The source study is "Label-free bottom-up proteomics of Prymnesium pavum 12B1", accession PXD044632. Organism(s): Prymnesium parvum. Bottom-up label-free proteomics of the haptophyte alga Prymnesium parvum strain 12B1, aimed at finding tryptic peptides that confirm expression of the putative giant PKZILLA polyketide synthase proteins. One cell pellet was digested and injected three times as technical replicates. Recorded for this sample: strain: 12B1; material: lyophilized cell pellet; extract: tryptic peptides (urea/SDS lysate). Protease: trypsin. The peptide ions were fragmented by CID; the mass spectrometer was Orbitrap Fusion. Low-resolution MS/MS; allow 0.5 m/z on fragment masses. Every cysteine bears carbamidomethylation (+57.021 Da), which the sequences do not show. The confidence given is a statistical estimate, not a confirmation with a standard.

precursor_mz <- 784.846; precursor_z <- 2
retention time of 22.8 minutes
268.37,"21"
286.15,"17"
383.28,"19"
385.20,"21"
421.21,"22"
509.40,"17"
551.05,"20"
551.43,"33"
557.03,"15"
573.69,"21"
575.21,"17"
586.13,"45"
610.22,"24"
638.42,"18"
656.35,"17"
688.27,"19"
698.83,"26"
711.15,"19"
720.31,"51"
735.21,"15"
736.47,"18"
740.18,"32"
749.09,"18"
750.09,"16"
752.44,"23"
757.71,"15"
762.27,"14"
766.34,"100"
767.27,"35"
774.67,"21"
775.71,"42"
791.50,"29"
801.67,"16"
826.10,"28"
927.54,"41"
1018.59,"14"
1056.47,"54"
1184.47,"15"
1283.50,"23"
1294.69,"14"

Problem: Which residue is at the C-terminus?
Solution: Residue: lysine (K).

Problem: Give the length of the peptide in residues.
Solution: Its length is 13 residues.

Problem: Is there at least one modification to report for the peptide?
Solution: Yes, the peptide is modified: oxidation on M8 and oxidation on M11.

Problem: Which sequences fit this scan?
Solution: VADVQETM(+15.99)QEM(+15.99)QK, probability 0.99

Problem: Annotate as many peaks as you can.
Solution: y4 at 551.43, y6 at 826.10, y7 at 927.54, y8 at 1056.47, y9 at 1184.47, y10 at 1283.50, y12^2 at 735.21, b3 at 286.15, b4 at 385.20, b9 at 1018.59, b11 at 1294.69, p-18^2 at 775.71

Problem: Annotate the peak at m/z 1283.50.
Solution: Peak at m/z 1283.50, assigned y10: the last 10 residues (VQETMQEMQK), charge 1+.

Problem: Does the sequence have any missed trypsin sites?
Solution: No missed cleavages.

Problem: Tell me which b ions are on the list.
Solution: b3, b4, b9 and b11.

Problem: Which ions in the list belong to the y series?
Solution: y4, y6, y7, y8, y9, y10 and y12.